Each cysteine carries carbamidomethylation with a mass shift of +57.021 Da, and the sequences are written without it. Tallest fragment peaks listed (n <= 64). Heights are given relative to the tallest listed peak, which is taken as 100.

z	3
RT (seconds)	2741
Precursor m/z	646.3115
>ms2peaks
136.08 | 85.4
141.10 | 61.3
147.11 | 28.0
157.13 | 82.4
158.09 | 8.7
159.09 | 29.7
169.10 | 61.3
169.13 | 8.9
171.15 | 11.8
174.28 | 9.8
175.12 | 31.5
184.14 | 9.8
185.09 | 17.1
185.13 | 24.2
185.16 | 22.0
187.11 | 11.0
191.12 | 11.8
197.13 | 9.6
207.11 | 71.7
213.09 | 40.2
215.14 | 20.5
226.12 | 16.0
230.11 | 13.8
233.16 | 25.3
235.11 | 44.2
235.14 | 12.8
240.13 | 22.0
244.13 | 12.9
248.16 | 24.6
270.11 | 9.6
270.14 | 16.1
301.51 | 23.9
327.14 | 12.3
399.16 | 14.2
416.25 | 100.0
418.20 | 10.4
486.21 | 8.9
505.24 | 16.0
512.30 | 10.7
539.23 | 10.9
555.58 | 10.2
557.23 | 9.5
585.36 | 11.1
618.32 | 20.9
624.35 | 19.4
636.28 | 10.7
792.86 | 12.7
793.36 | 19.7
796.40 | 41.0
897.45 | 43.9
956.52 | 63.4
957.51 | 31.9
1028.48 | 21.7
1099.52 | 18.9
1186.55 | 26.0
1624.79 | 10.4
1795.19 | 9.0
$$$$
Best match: ALPAPDWSAMTGDAHPATK
Conf.: high, 99%
Theoretical neutral mass: 1935.9149 Da
Error: -1.1 ppm
Explained intensity: 37%
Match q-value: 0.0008
Measured neutral mass: 1935.913 Da
Fragment ions: 147.11: y1 | 157.13: a2 | 159.09: imm(W) | 185.13: b2 | 248.16: y2 | 270.14: int PAT | 399.16: int PDW | 416.25: y4 | 557.23: int PDWSA | 624.35: y6 | 792.86: y15^2 | 793.36: y15^2 isotope | 796.40: y8 | 897.45: y9 | 1028.48: y10 | 1099.52: y11 | 1186.55: y12
Another precursor seems to contribute: AYVSAFGFKGPDQQKPAGILSGGER, 4+, precursor 645.84. Ions: 175.12: y1 | 235.11: b2 | 418.20: y4 | 505.24: y5 | 618.32: y6 | 956.52: y10

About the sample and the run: The sample was prepared from Streptomyces peucetius subsp. caesius. The peptides result from digestion with trypsin. Fragmentation was carried out by HCD, with Q Exactive HF as the instrument.